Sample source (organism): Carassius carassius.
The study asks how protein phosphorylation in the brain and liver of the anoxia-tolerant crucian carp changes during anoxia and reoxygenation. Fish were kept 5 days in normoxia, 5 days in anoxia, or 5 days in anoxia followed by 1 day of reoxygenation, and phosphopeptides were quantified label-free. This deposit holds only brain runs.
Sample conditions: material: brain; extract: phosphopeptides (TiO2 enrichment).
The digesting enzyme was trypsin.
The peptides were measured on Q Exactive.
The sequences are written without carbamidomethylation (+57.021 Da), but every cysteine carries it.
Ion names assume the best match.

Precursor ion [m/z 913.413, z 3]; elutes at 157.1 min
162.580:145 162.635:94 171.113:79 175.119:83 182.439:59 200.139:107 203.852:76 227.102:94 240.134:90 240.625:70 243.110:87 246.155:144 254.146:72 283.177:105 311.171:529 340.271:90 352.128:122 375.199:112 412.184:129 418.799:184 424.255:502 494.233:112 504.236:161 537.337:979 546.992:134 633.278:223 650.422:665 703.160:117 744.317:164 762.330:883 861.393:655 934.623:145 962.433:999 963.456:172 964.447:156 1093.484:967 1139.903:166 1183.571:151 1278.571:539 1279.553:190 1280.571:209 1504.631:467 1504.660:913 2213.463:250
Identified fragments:
m/z 175.119: y1
m/z 246.155: y2
m/z 375.199: y3
m/z 504.236: y4
m/z 633.278: y5
m/z 762.330: y6
m/z 861.393: y7
m/z 962.433: y8
m/z 1093.484: y9
m/z 1278.571: y11
m/z 1504.660: y13
m/z 171.113: b2
m/z 744.317: y6-H2O
m/z 240.134: b3-H3PO4
m/z 311.171: b4-H3PO4
m/z 424.255: b5-H3PO4
m/z 537.337: b6-H3PO4
m/z 650.422: b7-H3PO4
m/z 227.102: internal-PE
m/z 243.110: internal-NQ
m/z 352.128: internal-IS(ph)A
m/z 412.184: internal-PEGQ
Best candidate: GIS(ph)ALLLNQEDPEGQMTVEEEEAR, confident
Modifications: phosphorylation on S3; Theoretical neutral mass: 2737.2154 Da; Explained intensity: 74%; Bond coverage: 12 of 23; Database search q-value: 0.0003; Source protein: Sodium/calcium exchanger 2-like isoform X1 (LOC113058788, A0A6P6LH06); Observed mass: 2737.217 Da